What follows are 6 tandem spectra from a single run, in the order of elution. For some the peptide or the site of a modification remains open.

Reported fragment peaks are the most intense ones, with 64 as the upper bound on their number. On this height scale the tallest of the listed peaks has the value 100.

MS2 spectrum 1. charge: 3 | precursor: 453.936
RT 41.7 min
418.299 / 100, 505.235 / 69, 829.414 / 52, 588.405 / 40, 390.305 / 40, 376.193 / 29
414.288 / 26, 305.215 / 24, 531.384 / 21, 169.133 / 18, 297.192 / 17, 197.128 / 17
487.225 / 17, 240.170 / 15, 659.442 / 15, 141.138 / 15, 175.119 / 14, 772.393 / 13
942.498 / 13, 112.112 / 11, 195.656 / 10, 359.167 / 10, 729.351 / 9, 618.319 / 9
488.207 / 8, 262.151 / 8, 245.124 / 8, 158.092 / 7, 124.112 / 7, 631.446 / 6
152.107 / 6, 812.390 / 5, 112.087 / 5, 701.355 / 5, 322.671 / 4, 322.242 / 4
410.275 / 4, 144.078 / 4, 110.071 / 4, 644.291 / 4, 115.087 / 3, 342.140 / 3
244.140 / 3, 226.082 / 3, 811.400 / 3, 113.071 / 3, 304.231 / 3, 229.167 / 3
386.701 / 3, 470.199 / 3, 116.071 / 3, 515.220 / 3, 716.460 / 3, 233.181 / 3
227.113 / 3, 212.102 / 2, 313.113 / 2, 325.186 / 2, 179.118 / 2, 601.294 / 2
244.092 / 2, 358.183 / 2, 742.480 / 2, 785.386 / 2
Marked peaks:
112.087	Imm-R-NH3
158.092	y1-NH3
169.133	internal T(-h2o)I-CO
175.119	y1
179.118	internal T(-h2o)I-H2O
197.128	internal T(-h2o)I
212.102	internal GAT(-h2o)
226.082	internal EN-H2O
244.092	internal EN
244.140	y2-H2O
245.124	y2-NH3
262.151	y2
305.215	intact tag
325.186	internal LGAT(-h2o)
358.183	y3-H2O
359.167	y3-NH3
376.193	y3
386.701	y7++
390.305	a1
418.299	b1
487.225	y4-H2O
488.207	y4-NH3
505.235	y4
531.384	b2
588.405	b3
601.294	y5-NH3
618.319	y5
631.446	a4
659.442	b4
701.355	y6
742.480	b5
772.393	y7
811.400	y8-H2O
812.390	y8-NH3
829.414	y8
942.498	y9
Possible peptides:
#1 (tmtpro)-ILGAT(-h2o)IENSR: high, 90%
PTMs: a TMTpro tag on the N-terminus and dehydration on T5
Molecular formula: C53[13C]7H103N15[15N]2O18
Backbone bonds with an ion: 9 of 9
Protein match: Keratin, type I cytoskeletal 19 (KRT19, P08727)
Measured neutral mass: 1358.786 Da

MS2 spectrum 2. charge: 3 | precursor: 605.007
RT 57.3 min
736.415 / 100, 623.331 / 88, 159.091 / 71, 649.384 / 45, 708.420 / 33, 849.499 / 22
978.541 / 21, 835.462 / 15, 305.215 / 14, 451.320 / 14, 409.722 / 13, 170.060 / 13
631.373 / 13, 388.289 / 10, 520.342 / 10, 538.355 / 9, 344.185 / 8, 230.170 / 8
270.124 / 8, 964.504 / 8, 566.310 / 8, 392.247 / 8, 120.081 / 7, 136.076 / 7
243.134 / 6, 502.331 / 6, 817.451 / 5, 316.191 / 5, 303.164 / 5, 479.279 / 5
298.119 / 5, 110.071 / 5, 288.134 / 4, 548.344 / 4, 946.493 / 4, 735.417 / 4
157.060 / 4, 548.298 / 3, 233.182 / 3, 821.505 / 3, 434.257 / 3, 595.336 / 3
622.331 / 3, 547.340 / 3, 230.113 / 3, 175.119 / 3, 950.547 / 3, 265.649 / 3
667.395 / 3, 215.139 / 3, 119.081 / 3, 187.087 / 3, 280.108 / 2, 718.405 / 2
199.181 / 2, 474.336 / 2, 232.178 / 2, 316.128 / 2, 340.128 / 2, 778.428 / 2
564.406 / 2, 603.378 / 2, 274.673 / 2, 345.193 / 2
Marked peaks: no ion series assigned
Possible peptides: not identified
Measured neutral mass: 1811.999 Da

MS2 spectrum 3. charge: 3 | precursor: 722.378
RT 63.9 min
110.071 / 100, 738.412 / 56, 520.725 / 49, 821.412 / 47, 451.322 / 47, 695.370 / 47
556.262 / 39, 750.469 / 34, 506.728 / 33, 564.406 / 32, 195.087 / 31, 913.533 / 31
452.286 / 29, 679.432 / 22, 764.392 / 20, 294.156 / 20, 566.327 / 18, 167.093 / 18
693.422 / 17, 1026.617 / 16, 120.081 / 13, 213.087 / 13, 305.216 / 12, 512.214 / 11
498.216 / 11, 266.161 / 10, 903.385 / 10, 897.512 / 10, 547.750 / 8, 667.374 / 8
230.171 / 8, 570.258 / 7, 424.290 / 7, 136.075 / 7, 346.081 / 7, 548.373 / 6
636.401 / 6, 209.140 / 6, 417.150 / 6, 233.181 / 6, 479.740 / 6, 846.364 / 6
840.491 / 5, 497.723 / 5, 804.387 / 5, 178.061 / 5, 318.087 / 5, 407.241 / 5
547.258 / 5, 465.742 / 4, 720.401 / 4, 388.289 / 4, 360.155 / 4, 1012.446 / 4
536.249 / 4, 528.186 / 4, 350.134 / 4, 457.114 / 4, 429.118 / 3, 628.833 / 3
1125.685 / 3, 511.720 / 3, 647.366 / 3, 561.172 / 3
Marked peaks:
110.071	Imm-H
120.081	Imm-F
136.075	Imm-Y
167.093	internal GH-CO
195.087	internal GH
294.156	internal GHV
305.216	intact tag
346.081	internal C(triox)GH
350.134	internal YAD
407.241	internal GHVL
424.290	a1
451.322	y1
452.286	b1
511.720	b6-H2O++
512.214	b6-NH3++
520.725	b6++
564.406	y2
566.327	b2
570.258	b7++
667.374	a3
679.432	y3
695.370	b3
750.469	y4
846.364	b4
903.385	b5
913.533	y5
1026.617	y6
1125.685	y7
Possible peptides:
#1 (tmtpro)-FNEC(triox)GHVLYADIK(tmtpro): high, 90%
PTMs: a TMTpro tag on the N-terminus, trioxidation on C4 and a TMTpro tag on K13
Molecular formula: C84[13C]14H151N19[15N]4O29S
Backbone bonds with an ion: 12 of 12
Protein match: Heterogeneous nuclear ribonucleoprotein M (HNRNPM, P52272)
Measured neutral mass: 2164.112 Da

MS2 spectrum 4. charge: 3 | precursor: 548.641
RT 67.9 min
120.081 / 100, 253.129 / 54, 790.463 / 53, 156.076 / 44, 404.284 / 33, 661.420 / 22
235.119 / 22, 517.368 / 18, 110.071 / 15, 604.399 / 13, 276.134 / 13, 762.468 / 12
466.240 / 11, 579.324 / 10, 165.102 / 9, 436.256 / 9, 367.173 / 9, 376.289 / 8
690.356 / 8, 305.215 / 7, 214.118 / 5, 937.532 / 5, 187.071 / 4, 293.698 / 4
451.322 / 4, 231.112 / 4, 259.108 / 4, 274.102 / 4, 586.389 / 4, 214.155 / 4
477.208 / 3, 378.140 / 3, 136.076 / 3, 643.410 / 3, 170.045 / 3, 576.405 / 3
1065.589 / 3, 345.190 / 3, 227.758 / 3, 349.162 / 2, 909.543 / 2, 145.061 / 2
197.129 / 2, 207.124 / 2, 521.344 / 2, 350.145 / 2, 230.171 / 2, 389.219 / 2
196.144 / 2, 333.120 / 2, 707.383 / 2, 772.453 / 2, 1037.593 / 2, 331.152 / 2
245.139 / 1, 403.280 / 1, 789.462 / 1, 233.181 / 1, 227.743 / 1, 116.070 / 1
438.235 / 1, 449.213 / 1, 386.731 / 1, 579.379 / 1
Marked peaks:
110.071	Imm-H
120.081	Imm-F
145.061	internal SG
156.076	y1
187.071	internal GE
214.118	internal VN
235.119	y2-H2O
253.129	y2
274.102	internal SGE
276.134	internal FQ
305.215	intact tag
349.162	y3-H2O
350.145	y3-NH3
367.173	y3
376.289	a1
389.219	internal FQI
404.284	b1
449.213	y4-NH3
466.240	y4
517.368	b2
576.405	a3
579.324	y5
586.389	b3-H2O
604.399	b3
643.410	b4-H2O
661.420	b4
690.356	y6-NH3
707.383	y6
762.468	a5
772.453	b5-H2O
790.463	b5
937.532	b6
1037.593	a7
1065.589	b7
Possible peptides:
#1 (tmtpro)-VLSGEFQIVNPH: very high, 99%
PTMs: a TMTpro tag on the N-terminus
Molecular formula: C69[13C]7H119N17[15N]2O21
Backbone bonds with an ion: 11 of 11
Protein match: Ribonucleoside-diphosphate reductase large subunit (RRM1, P23921)
Measured neutral mass: 1642.901 Da

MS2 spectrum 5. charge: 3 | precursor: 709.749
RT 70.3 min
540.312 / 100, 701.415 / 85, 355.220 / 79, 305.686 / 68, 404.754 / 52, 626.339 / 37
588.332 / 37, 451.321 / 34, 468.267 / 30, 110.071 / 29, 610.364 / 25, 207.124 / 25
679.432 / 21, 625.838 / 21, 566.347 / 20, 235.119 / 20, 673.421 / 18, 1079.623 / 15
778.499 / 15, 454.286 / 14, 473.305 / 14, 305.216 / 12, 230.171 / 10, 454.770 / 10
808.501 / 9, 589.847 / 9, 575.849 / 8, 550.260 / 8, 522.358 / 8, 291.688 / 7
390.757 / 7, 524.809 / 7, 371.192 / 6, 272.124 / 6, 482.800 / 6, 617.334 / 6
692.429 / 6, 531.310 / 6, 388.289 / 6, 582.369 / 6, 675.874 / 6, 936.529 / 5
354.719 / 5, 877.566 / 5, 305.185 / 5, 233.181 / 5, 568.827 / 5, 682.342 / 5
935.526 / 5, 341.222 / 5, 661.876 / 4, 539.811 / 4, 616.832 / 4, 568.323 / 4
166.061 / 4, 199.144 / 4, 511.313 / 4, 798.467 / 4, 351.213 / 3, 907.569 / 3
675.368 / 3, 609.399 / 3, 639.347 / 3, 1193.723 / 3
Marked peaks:
110.071	Imm-H
199.144	internal VV
207.124	internal PH-CO
235.119	internal PH
305.216	intact tag
451.321	y1
468.267	b6++
524.809	b7++
531.310	b2
540.312	y7++
550.260	internal PHISD
566.347	y2
568.323	b8++
568.827	b8++ 13C
588.332	b3
616.832	b9-H2O++
617.334	b9-H2O++ 13C
625.838	b9++
673.421	a4
675.368	b10++
679.432	y3
701.415	b4
778.499	y4
798.467	b5
877.566	y5
935.526	b6
936.529	b6 13C
1079.623	y7
Possible peptides:
#1 (tmtpro)-PEGLPHISDVVLDK(tmtpro): very high, 99%
PTMs: a TMTpro tag on the N-terminus and a TMTpro tag on K14
Molecular formula: C84[13C]14H161N19[15N]4O28
Backbone bonds with an ion: 12 of 13
Protein match: Eukaryotic translation initiation factor 4 gamma 1 (EIF4G1, Q04637)
Measured neutral mass: 2126.225 Da

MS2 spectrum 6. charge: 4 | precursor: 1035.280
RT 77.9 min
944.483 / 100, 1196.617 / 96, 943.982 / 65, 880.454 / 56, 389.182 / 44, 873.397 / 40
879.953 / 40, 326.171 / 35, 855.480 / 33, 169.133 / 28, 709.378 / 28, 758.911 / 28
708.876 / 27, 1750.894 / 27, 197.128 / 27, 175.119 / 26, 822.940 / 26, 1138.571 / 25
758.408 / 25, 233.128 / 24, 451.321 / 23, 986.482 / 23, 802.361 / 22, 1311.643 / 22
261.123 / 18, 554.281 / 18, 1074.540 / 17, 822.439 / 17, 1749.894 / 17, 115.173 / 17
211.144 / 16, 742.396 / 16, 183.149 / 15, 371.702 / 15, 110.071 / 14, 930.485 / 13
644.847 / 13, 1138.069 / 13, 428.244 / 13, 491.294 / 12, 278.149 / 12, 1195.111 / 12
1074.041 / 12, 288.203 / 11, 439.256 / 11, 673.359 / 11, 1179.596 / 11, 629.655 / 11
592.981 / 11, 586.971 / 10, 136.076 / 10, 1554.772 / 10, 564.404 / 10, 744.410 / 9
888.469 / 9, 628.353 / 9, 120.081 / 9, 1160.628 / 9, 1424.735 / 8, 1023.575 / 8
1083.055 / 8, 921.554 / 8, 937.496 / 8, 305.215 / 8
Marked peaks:
110.071	Imm-H
136.076	Imm-Y
169.133	internal PV-CO
175.119	y1
183.149	internal LP-CO
197.128	internal PV
211.144	internal LP
233.128	internal PY-CO
261.123	internal PY
305.215	intact tag
326.171	internal PVE
371.702	b3++
389.182	internal QPY
428.244	b4++
439.256	internal LPVE
491.294	b1
554.281	internal PVEID
586.971	b13+++
628.353	b2
629.655	b14+++
644.847	b8++
673.359	b9++
708.876	b10++
709.378	b10++ 13C
742.396	b3
758.408	b11++
758.911	b11++ 13C
802.361	y7
822.439	b12++
822.940	b12++ 13C
855.480	b4
873.397	y8
879.953	b13++
880.454	b13++ 13C
943.982	b14++
944.483	b14++ 13C
986.482	y9
1023.575	b6
1074.041	b16++
1074.540	b16++ 13C
1138.069	b17++
1138.571	b17++ 13C
1160.628	b7
1196.617	y11
1311.643	y12
1424.735	y13
1749.894	y16
1750.894	y16 13C
Possible peptides:
#1 (tmtpro)-WHNLPAHQGAVQDQPYQLPVEIDPLIASNTGMHR picked at isotope +1: moderate, 70%
#2 (tmtpro)-WHNLPAHQGAVQDQPYQ(deam)LPVEIDPLIASNTGMHR: very low, 15%
Protein match: Lipopolysaccharide-responsive and beige-like anchor protein (LRBA, P50851)
Measured neutral mass: 4137.091 Da (M+1 peak)

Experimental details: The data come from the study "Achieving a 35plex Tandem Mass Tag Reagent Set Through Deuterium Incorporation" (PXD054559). The origin of the sample is Homo sapiens. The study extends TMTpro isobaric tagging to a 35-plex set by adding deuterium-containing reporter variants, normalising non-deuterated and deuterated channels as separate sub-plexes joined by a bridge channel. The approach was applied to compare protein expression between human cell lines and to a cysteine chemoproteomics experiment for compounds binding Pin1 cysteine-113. Recorded for this sample: material: cells. Protease for the digest: trypsin. Acquired with HCD fragmentation.